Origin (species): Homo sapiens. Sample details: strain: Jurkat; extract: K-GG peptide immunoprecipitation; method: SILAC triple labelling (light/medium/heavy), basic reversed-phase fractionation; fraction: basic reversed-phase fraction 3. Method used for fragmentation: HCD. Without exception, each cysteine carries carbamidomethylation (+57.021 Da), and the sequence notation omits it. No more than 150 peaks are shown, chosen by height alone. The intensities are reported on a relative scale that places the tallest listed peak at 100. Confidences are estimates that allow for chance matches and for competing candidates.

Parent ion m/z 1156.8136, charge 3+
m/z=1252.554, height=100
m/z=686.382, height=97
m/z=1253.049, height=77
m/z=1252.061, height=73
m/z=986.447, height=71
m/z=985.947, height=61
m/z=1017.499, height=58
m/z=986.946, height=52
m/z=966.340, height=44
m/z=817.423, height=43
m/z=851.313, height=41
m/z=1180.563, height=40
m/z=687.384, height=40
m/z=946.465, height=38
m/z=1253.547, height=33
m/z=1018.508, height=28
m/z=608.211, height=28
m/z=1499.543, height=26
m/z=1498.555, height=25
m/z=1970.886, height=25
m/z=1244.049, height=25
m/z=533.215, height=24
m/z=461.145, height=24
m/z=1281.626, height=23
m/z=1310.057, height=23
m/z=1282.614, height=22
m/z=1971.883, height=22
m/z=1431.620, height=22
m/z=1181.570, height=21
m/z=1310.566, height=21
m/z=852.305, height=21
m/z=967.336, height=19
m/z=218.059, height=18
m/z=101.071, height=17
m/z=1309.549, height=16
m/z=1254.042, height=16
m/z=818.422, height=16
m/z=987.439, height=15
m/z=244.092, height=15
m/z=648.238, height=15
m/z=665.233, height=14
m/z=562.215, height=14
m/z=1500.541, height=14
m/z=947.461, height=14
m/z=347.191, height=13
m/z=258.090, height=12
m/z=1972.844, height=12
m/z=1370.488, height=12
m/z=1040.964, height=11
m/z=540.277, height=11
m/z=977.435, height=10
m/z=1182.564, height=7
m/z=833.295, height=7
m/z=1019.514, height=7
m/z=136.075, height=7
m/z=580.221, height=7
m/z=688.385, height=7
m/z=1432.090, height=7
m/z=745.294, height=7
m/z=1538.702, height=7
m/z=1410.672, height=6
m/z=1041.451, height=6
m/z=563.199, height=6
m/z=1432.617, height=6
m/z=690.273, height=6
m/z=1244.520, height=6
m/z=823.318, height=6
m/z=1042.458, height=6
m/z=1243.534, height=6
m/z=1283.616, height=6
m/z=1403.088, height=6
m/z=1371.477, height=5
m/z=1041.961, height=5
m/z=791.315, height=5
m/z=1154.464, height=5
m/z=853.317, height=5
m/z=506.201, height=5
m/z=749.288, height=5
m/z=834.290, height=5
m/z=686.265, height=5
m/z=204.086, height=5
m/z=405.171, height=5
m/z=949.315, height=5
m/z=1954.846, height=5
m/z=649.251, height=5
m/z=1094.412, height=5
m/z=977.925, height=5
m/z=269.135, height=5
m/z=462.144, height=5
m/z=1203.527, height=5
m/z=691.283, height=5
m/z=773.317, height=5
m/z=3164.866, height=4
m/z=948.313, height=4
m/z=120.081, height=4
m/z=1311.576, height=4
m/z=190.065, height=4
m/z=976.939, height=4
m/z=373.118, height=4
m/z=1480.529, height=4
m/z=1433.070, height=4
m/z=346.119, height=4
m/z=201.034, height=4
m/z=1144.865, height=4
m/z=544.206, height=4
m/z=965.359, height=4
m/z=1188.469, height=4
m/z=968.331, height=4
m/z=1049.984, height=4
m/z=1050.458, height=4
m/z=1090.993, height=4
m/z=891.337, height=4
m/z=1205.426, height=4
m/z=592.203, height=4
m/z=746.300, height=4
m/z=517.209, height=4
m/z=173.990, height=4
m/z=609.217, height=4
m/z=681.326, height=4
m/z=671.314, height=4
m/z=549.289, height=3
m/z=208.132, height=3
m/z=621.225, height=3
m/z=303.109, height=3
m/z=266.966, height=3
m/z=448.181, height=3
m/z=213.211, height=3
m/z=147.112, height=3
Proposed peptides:
1. GCQDFGWDPCFQPDGYEQTYAEMPKAEKN 98%
Precursor error: +0.6 ppm | Bond coverage: 17 of 28 | Organism: Homo sapiens
Peak annotations: [(686.382, "y6"), (817.423, "y7"), (946.465, "y8"), (1017.499, "y9"), (1180.563, "y10"), (1281.626, "y11"), (1538.702, "y13"), (1970.886, "y17"), (985.947, "y17^2"), (1049.984, "y18^2"), (1203.527, "y20^2"), (1252.061, "y21^2"), (1309.549, "y22^2"), (218.059, "b2"), (346.119, "b3"), (461.145, "b4"), (608.211, "b5"), (665.233, "b6"), (851.313, "b7"), (966.340, "b8"), (1370.488, "b11"), (1498.555, "b12"), (976.939, "y17-H2O^2"), (977.435, "y17-NH3^2"), (1040.964, "y18-H2O^2"), (1041.451, "y18-NH3^2"), (1243.534, "y21-NH3^2"), (833.295, "b7-H2O"), (948.313, "b8-H2O"), (949.315, "b8-NH3"), (1205.426, "b10-H2O"), (1480.529, "b12-H2O"), (190.065, "a2"), (580.221, "a5"), (823.318, "a7"), (244.092, "int QD"), (258.090, "int PC"), (373.118, "int DPC"), (448.181, "int QDFG"), (506.201, "int DFGW"), (533.215, "int PCFQ"), (562.215, "int PDGYE"), (690.273, "int PDGYEQ"), (745.294, "int PCFQPD"), (101.071, "immonium Q"), (120.081, "immonium F"), (136.075, "immonium Y"), (609.217, "b5 isotope"), (687.384, "y6 isotope"), (688.385, "y6 2nd isotope"), (691.283, "int PDGYEQ isotope"), (746.300, "int PCFQPD isotope"), (818.422, "y7 isotope"), (947.461, "y8 isotope"), (967.336, "b8 isotope"), (968.331, "b8 2nd isotope"), (986.447, "y17^2 isotope"), (986.946, "y17^2 2nd isotope"), (987.439, "y17^2 3rd isotope"), (1018.508, "y9 isotope"), (1019.514, "y9 2nd isotope"), (1041.961, "y18-NH3^2 isotope"), (1042.458, "y18-NH3^2 2nd isotope"), (1181.570, "y10 isotope"), (1182.564, "y10 2nd isotope"), (1252.554, "y21^2 isotope"), (1253.049, "y21^2 2nd isotope"), (1253.547, "y21^2 3rd isotope"), (1310.057, "y22^2 isotope"), (1310.566, "y22^2 2nd isotope"), (1971.883, "y17 isotope")]